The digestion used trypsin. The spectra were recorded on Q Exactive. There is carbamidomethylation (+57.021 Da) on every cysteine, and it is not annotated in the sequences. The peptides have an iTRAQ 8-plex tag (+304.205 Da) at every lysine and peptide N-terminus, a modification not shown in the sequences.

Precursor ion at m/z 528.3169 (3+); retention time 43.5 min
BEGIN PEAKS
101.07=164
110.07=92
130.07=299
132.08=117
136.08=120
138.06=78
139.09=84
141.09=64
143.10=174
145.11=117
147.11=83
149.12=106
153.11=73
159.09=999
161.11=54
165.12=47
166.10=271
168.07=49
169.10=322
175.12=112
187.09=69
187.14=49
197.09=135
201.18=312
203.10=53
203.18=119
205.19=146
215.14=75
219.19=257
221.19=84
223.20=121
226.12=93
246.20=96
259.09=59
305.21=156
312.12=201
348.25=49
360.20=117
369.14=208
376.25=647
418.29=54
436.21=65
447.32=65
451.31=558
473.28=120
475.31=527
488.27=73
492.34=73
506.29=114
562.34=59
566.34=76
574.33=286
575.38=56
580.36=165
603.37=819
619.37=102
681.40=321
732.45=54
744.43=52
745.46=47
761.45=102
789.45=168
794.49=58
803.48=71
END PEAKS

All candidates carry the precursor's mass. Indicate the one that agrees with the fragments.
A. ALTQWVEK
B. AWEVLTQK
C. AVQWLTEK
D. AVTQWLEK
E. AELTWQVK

C

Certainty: 0.99
Fragment assignments:
* 451.31 = y1
* 580.36 = y2
* 681.40 = y3
* 794.49 = y4
* 376.25 = b1
* 475.31 = b2
* 603.37 = b3
* 789.45 = b4
* 562.34 = y2-H2O
* 348.25 = a1
* 447.32 = a2
* 575.38 = a3
* 761.45 = a4
* 187.14 = int(LT-CO)
* 215.14 = int(LT)
* 101.07 = imm Q
* 159.09 = imm W
* 305.21 = whole tag